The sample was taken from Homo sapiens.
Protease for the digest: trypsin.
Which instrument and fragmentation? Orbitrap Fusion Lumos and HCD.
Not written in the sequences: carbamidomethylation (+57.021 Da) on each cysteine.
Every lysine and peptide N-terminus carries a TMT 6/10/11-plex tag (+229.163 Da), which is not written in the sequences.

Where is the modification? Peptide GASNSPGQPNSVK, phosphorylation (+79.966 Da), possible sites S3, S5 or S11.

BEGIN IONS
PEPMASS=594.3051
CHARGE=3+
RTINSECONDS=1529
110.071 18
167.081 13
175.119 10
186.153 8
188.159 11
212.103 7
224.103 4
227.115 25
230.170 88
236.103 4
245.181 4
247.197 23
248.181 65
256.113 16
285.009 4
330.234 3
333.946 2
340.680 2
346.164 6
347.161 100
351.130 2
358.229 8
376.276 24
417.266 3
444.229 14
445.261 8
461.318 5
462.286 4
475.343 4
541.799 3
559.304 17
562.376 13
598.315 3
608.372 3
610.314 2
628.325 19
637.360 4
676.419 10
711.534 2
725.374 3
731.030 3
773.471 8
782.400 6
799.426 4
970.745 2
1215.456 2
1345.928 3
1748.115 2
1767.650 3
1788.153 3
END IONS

For b3 at 445.261 and b4 at 559.304, S5 gives a match and placement on S3 gives none. y3 at 562.376, y4 at 676.419 and y5 at 773.471 can be matched with the modification on S5, but not with it on S11. Site: S5. Peptide: GASNS[Phospho]PGQPNSVK.

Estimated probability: 0.99
Peak annotations: 230.170 -> tag ion, 376.276 -> y1, 628.325 -> b5-H3PO4, 559.304 -> b4, 562.376 -> y3, 676.419 -> y4, 773.471 -> y5, 445.261 -> b3, 358.229 -> b2, 782.400 -> b7-H3PO4, 475.343 -> y2, 417.266 -> a3, 330.234 -> a2, 725.374 -> b6-H3PO4